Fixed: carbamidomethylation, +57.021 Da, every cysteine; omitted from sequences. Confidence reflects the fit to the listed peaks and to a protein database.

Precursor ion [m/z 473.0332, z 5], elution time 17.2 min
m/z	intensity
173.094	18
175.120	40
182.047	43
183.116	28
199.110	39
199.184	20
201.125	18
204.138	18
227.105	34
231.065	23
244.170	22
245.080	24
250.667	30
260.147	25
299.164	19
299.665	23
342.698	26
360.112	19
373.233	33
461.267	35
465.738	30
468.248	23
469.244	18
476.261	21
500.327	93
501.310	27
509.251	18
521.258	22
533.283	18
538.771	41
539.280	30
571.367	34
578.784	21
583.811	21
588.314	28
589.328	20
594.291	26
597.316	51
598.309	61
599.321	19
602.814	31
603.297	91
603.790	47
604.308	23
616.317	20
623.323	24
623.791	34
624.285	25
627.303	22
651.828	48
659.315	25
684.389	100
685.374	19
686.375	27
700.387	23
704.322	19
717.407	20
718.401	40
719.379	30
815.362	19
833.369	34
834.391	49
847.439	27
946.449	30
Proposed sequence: MKLPEHPEGGEPEDDEAPAKGK
Probability: 0.90
Modifications: none
Formula: C100H157N27O37S
Matched intensity: 26%
Protein match: Cell growth-regulating nucleolar protein (LYAR, Q9NX58)
Protein positions: 287-308
Peaks accounted for: 204.138 y2 +GK, 500.327 y5 +PAK, 250.667 y5^2, 571.367 y6 +A, 465.738 y9^2 +DDE, 578.784 y11^2 +PE, 260.147 b2 +MK, 373.233 b3 +L, 538.771 b10^2, 603.297 b11^2 +E, 651.828 b12^2 +P, 521.258 y10-H2O^2, 594.291 b11-H2O^2

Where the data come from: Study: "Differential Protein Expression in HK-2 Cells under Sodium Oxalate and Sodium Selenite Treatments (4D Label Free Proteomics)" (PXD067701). The sample is from Homo sapiens. Recorded for this sample: strain: HK-2; material: cells. Digestion of the proteins employed trypsin. Spectra from Q Exactive, fragmentation method HCD.